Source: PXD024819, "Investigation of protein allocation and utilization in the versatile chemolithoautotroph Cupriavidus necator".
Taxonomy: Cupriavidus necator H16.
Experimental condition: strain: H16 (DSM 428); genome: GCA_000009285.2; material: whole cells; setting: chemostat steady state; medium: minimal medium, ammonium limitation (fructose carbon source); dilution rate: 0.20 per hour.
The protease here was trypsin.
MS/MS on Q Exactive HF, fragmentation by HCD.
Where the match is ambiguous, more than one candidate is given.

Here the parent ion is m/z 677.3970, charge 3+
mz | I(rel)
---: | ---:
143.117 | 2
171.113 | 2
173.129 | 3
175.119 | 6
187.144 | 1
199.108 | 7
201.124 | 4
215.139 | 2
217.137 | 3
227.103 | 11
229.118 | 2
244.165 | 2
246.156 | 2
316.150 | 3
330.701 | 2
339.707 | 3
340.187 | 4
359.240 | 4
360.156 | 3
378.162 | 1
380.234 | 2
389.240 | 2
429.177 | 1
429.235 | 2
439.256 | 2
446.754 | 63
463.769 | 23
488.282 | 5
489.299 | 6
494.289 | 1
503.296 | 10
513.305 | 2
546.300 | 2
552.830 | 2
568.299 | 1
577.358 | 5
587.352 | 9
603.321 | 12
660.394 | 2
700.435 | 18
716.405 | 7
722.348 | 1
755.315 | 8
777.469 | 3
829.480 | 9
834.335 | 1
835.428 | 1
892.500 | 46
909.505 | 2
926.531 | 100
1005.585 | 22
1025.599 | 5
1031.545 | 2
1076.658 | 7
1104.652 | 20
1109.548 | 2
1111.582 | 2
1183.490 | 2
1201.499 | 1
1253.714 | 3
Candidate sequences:
- ARHVLTVDIVPELVELAR, 0.99
Modifications: none; Calculated monoisotopic mass: 2029.1684 Da; Mass error: +0.4 ppm; Explained intensity: 87%; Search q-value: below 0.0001; Protein: Protein-L-isoaspartate O-methyltransferase (pcm, Q0K7R8); Organism: Cupriavidus necator; Measured neutral mass: 2029.169 Da
Marked peaks: 173.129 -> internal-TV-CO, 175.119 -> y1, 187.144 -> internal-LT-CO, 199.108 -> internal-PE-CO, 201.124 -> internal-TV, 215.139 -> internal-LT, 227.103 -> internal-PE, 229.118 -> internal-DI, 246.156 -> y2, 316.150 -> internal-TVD, 330.701 -> b6-H2O++, 339.707 -> b6++, 340.187 -> internal-PEL, 359.240 -> y3, 380.234 -> b7-H2O++, 389.240 -> b7++, 429.235 -> internal-LTVD, 439.256 -> internal-IVPE, 446.754 -> b8++, 463.769 -> y8++, 488.282 -> y4, 494.289 -> b9-H2O++, 503.296 -> b9++, 513.305 -> y9++, 552.830 -> b10++, 568.299 -> internal-PELVE, 577.358 -> b5, 587.352 -> y5, 660.394 -> b6-H2O, 700.435 -> y6, 777.469 -> b7, 829.480 -> y7, 892.500 -> b8, 909.505 -> y8-NH3, 926.531 -> y8, 1005.585 -> b9, 1025.599 -> y9, 1076.658 -> a10, 1104.652 -> b10, 1253.714 -> y11